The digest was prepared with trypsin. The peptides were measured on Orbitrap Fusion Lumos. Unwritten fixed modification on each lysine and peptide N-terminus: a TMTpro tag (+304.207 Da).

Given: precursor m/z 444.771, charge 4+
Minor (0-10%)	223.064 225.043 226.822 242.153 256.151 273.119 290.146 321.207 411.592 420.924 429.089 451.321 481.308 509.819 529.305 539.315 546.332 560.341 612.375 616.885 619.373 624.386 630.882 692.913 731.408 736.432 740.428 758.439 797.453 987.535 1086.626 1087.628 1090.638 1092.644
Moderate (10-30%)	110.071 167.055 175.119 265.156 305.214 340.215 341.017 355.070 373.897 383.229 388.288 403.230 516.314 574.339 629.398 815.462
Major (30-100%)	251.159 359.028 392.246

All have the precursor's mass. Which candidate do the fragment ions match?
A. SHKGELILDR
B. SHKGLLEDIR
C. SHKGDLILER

Pick A, SHKGELILDR. Matched ions (b and y): 20 for A, 13 for B and 12 for C.

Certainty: 99%
Ions assigned:
- y1, 175.12
- y2, 290.15
- y3, 403.23
- y4, 516.31
- y5, 629.40
- y6, 758.44
- y7, 815.46
- y8^2, 624.39
- y9^2, 692.91
- b1, 392.25
- b2, 529.31
- b2^2, 265.16
- b3^2, 481.31
- b3^3, 321.21
- b4^2, 509.82
- b4^3, 340.22
- b5^2, 574.34
- b5^3, 383.23
- b6^2, 630.88
- b6^3, 420.92
- y2-NH3, 273.12
- y5-NH3, 612.38
- y6-H2O, 740.43
- y7-H2O, 797.45
- b2-H2O^2, 256.15
- int KGE, 619.37
- imm H, 110.07
- whole tag, 305.21